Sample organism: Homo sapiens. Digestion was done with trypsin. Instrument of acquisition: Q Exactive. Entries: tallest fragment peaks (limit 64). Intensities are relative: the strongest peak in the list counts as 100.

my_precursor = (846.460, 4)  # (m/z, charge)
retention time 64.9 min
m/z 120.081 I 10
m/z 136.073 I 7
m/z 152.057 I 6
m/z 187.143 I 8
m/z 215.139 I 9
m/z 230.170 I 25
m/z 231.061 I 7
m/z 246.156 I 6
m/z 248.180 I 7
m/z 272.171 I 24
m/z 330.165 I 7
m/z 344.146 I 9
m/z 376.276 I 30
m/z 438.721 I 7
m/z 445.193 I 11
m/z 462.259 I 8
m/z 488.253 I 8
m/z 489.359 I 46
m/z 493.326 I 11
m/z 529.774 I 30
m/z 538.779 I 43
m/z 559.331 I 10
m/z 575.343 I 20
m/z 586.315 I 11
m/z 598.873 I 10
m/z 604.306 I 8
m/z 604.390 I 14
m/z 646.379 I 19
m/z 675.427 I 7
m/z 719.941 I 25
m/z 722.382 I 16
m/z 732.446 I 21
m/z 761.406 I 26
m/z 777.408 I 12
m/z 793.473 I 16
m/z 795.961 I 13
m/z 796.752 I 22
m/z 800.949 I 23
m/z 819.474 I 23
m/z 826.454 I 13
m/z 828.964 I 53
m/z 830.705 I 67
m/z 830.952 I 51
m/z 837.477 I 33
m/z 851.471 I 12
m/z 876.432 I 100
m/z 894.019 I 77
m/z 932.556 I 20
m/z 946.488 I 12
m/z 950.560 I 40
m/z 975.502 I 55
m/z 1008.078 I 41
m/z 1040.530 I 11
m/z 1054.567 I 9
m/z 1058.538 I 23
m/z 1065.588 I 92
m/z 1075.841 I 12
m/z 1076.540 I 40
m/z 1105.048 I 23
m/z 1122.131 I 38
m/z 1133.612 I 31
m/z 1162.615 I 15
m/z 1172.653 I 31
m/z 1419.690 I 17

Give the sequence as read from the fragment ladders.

The precursor's neutral mass is 3381.811 Da, given m/z 846.460 and charge 4+.

Start at 19.018 (water plus a proton) and follow the y series from the C-terminus:
y1 376.276: +357.258 = K(+229.16)
y2 489.359: +113.083 = L/I
y3 604.390: +115.031 = D
y4 675.427: +71.037 = A
y5 732.446: +57.019 = G
y6 819.474: +87.028 = S
y7 932.556: +113.082 = L/I
y9 1162.615: +230.059 = maybe D + D
Interval from the last y ion to the full peptide (MH+): 2220.20 = an unresolved gap

b ladder as read from the N-terminus, with a proton (1.007) as the base:
b2 462.259: +461.252 = maybe M + T, after taking off the terminal +229.16; order not shown
b3 575.343: +113.084 = L/I
b4 646.379: +71.036 = A
b5 761.406: +115.027 = D
b6 876.432: +115.026 = D
b7 975.502: +99.070 = V
b8 1076.540: +101.038 = T
b 1419.690: +343.150 = an unresolved gap

Joining the ladders at b 1419.690 and y 1162.615: 801.52 = an unresolved gap

So far the sequence reads <gap 461.252>LADDVT<gap 343.150><gap 801.52><gap 230.059>LSGADLK(+229.16), with masses in place of the unread parts. Read L as L or I.

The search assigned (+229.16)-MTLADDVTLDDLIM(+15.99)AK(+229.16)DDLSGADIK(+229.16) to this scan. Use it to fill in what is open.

461.252 = (+229.16)-MT (calculated 461.251)
343.150 = LDD (calculated 343.138)
801.52 = LIM(+15.99)AK(+229.16) (calculated 801.499)
230.059 = DD (calculated 230.054)
Total: 3381.787 Da calculated, 3381.811 Da from the precursor.

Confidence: 90%
Ions assigned:
  376.276 y1
  489.359 y2
  604.390 y3
  675.427 y4
  732.446 y5
  819.474 y6
  932.556 y7
  1162.615 y9
  795.961 y11^2
  462.259 b2
  575.343 b3
  646.379 b4
  761.406 b5
  876.432 b6
  975.502 b7
  1076.540 b8
  1419.690 b11
  1058.538 b8-H2O
  330.165 internal-TLD
  344.146 internal-LDD
  445.193 internal-TLDD
  230.170 intact tag